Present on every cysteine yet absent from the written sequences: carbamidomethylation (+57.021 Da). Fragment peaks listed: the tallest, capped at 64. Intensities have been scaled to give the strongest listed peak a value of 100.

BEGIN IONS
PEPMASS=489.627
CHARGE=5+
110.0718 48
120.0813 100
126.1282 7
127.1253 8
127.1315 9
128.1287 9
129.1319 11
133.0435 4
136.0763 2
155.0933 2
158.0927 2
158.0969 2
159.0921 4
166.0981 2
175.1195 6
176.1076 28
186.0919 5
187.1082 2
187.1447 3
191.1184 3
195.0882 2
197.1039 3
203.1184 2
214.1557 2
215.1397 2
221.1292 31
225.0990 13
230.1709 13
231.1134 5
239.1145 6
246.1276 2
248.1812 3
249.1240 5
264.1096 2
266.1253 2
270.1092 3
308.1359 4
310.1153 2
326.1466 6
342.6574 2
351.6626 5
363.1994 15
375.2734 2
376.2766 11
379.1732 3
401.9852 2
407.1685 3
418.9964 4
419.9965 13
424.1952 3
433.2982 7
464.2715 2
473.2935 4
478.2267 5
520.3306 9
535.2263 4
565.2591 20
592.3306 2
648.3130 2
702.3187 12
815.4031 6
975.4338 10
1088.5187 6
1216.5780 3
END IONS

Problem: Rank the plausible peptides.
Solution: FTFTSHTPGDHQICLHSN(+0.98)STR
Assignment confidence: 99%
Close rivals: -

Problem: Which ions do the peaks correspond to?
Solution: y1+ at 175.1195 | y3+ at 363.1994 | y4+ at 478.2267 | y5+ at 565.2591 | y6+ at 702.3187 | y6++ at 351.6626 | y7+ at 815.4031 | y8+ at 975.4338 | y9+ at 1088.5187 | y10+ at 1216.5780 | b2+ at 249.1240 | y1-NH3+ at 158.0927 | y6-H2O++ at 342.6574 | b2-H2O+ at 231.1134 | a2+ at 221.1292 | int(SH-CO) at 197.1039 | int(SH) at 225.0990 | int(HT) at 239.1145 | int(HQ) at 266.1253 | int(PGD) at 270.1092 | int(TSH-H2O) at 308.1359 | int(GDH) at 310.1153 | int(TSH) at 326.1466 | int(PGDH) at 407.1685 | int(PGDHQ) at 535.2263 | int(PGDHQI) at 648.3130 | Imm-H at 110.0718 | Imm-F at 120.0813 | Imm-C(cam) at 133.0435

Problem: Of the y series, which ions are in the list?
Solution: y1, y3, y4, y5, y6, y7, y8, y9 and y10.

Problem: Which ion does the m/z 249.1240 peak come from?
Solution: m/z 249.1240 is assigned as b2+, that is, the first 2 residues (FT), charge 1+.